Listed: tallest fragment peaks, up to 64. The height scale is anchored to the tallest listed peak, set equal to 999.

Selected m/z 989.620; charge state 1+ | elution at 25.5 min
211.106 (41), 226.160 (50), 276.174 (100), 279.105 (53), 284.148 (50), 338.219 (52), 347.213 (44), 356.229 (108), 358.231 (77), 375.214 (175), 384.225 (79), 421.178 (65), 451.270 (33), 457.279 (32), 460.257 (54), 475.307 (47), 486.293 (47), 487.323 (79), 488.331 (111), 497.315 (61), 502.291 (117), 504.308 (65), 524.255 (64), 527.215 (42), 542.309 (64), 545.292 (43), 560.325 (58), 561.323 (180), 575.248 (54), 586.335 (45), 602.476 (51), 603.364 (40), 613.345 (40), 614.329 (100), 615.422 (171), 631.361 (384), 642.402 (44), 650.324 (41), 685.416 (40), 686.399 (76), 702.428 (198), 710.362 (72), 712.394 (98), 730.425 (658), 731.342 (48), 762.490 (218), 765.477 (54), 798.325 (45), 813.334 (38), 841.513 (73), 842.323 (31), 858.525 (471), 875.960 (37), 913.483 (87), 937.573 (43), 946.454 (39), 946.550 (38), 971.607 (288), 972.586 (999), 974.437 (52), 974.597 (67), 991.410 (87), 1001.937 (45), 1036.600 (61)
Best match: QVFKGAVKI
Est. probability: 0.99
Formula: C47H80N12O11 | Bond coverage: 7 of 8 | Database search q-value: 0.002 | Observed mass: 988.613 Da | Stretches of unproven order: Q1-V2
Annotation: y5 (487.32); y6 (615.42); y7 (762.49); b3 (375.21); b5 (560.33); b6 (631.36); b7 (730.43); b8 (858.53); b5-H2O (542.31); b6-H2O (613.35); b6-NH3 (614.33); b8-NH3 (841.51); a3 (347.21); a6 (603.36); a7 (702.43); p-H2O (971.61); p-NH3 (972.59); int. FK (276.17); int. KGAV (356.23)

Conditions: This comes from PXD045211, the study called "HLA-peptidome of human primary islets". The biological material was derived from Homo sapiens. Recorded for this sample: material: pancreatic islets; clinical group: non-diabetic donor; treatment: none (untreated); extract: HLA class I-bound peptides (W6/32 immunoprecipitation). Data were acquired on peptides that had not been treated with a protease. Source instrument: timsTOF SCP.